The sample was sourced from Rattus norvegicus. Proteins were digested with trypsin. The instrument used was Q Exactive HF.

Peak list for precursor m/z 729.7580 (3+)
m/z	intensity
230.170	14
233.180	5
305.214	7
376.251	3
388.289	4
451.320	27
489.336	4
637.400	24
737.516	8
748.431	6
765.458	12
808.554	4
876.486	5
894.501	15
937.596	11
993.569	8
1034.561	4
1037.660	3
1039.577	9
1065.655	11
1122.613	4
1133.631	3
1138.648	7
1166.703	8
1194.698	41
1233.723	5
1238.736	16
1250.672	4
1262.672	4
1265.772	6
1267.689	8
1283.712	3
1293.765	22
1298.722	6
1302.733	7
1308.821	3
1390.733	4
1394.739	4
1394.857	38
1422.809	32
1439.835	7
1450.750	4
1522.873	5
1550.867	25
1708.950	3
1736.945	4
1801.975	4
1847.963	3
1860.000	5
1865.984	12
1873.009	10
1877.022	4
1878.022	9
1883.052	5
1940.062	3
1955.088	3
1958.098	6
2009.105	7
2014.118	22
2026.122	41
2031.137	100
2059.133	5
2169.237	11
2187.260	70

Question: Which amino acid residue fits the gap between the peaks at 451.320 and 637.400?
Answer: The spacing comes out at 186.080. That corresponds to tryptophan (W), residue mass 186.079.

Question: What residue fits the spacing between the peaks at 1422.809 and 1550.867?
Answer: Delta = 128.058; match: glutamine (Q) (residue mass 128.059).

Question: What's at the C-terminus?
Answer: K, lysine.

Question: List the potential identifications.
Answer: (tmtpro)-K(tmtpro)AEQEVEQWK(tmtpro)
Match confidence: 99%

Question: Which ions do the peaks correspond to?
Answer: intact tag (305.214), y1 (451.320), y2 (637.400), b1 (737.516), y3-17 (748.431), y3 (765.458), b2 (808.554), y4-18 (876.486), y4 (894.501), b3 (937.596), y5 (993.569), a4 (1037.660), b4 (1065.655), y6 (1122.613), a5 (1166.703), b5 (1194.698), y7 (1250.672), a6 (1265.772), b6 (1293.765), b7 (1422.809), y9 (1450.750), a8 (1522.873), b8 (1550.867), a9 (1708.950), b9 (1736.945), precursor (2187.260)

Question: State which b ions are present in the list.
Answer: b1, b2, b3, b4, b5, b6, b7, b8 and b9.

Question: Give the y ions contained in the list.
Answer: y1, y2, y3, y4, y5, y6, y7 and y9.